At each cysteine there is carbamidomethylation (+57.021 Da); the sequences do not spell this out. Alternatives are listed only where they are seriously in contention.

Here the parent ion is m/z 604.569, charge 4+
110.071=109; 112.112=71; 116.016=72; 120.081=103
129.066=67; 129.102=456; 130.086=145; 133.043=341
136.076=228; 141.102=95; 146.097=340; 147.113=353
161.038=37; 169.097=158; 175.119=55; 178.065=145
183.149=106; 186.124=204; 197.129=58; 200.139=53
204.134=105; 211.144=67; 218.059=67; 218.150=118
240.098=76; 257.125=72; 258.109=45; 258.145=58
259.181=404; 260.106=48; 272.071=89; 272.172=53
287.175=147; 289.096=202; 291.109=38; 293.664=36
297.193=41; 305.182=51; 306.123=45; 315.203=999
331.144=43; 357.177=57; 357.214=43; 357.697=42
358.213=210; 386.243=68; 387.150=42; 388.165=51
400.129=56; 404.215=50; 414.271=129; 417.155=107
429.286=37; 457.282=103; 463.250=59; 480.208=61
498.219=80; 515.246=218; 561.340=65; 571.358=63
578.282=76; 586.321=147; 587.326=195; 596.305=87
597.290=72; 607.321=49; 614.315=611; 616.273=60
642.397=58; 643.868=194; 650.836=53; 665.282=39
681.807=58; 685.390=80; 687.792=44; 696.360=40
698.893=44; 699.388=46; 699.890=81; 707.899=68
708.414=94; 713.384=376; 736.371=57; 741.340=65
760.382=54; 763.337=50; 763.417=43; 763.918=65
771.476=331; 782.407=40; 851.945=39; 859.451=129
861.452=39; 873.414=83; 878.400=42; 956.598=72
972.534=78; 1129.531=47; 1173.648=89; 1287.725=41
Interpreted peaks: {"147.113": "y1 +K", "218.150": "y2 +A", "315.203": "y3 +P", "414.271": "y4 +V", "561.340": "y5 +F", "771.476": "y7 +PI", "386.243": "y7^2", "956.598": "y9 +GK", "1173.648": "y11 +GC", "587.326": "y11^2", "643.868": "y12^2 +L", "707.899": "y13^2 +Q", "851.945": "y15^2 +CQ", "258.145": "b2 +KE", "515.246": "b4 +EQ", "614.315": "b5 +V", "713.384": "b6 +V", "873.414": "b7 +C", "1129.531": "b9 +QQ", "129.102": "y1-18", "130.086": "y1-17", "200.139": "y2-18", "297.193": "y3-18", "699.388": "y13-17^2", "763.417": "y14-17^2", "498.219": "b4-17", "596.305": "b5-18", "597.290": "b5-17", "696.360": "b6-17", "586.321": "a5", "685.390": "a6", "141.102": "int PA-28", "169.097": "int PA", "183.149": "int PI-28", "186.124": "int GK", "197.129": "int VP", "211.144": "int PI", "218.059": "int GC", "240.098": "int EQ-18", "257.125": "int QQ", "258.109": "int EQ", "260.106": "int VC", "289.096": "int CQ", "331.144": "int LGC", "357.177": "int EQV", "358.213": "int PIF", "387.150": "int EEQ", "388.165": "int VCQ", "417.155": "int CQQ", "457.282": "int PIFV", "120.081": "imm F", "133.043": "imm C(cam)", "763.918": "y14-17^2 iso1"}
Proposed peptide: KEEQVVCQQLGCGKPIFVPAK - 99%
Molecular formula: C106H175N29O31S2 | Monoisotopic mass: 2414.2450 Da | Intensity explained: 67% | Backbone bonds with an ion: 15 of 20 | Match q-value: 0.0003 | Measured neutral mass: 2414.247 Da

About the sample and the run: Cleaved with trypsin. Recorded on Q Exactive.